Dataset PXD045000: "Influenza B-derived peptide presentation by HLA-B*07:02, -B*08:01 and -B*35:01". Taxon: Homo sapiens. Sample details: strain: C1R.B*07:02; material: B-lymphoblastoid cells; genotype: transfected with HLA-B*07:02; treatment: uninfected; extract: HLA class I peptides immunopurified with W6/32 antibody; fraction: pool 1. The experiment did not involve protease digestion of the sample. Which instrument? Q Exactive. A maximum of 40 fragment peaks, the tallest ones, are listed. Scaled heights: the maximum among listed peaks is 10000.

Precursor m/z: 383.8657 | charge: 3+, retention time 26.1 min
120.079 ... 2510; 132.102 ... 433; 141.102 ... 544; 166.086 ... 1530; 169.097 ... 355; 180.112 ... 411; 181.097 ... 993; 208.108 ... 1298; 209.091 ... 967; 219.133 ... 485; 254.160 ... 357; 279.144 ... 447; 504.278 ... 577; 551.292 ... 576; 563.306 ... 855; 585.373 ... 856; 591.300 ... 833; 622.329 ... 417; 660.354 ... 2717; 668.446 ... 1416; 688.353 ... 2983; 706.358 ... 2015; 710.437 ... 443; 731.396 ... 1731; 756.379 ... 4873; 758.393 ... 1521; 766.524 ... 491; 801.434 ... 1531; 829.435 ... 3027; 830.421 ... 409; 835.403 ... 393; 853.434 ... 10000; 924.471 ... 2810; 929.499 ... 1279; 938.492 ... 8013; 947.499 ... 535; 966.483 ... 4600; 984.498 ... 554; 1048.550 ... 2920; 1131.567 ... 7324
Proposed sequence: QPAPPREAHF
Confidence: 90%
Modifications: none
Formula: C52H76N16O14
Explained intensity: 53%
Bond coverage: 4 of 9
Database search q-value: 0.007
Protein match: Large ribosomal subunit protein eL21 (RPL21, P46778)
Position in protein: 131-140
Measured neutral mass: 1148.575 Da
Order not shown by the fragments: Q1-P2, P5-H9
Labelled peaks: 120.08 (imm F) | 141.10 (internal PA-CO) | 166.09 (y1) | 169.10 (internal PA) | 208.11 (b2-H2O) | 209.09 (b2-NH3) | 254.16 (internal PR) | 279.14 (b3-H2O) | 551.29 (internal PPREA) | 591.30 (internal PREAH) | 688.35 (internal PPREAH) | 756.38 (y6) | 758.39 (b7-H2O) | 829.44 (b8-H2O) | 830.42 (b8-NH3) | 853.43 (y7) | 924.47 (y8) | 966.48 (b9-H2O) | 984.50 (b9)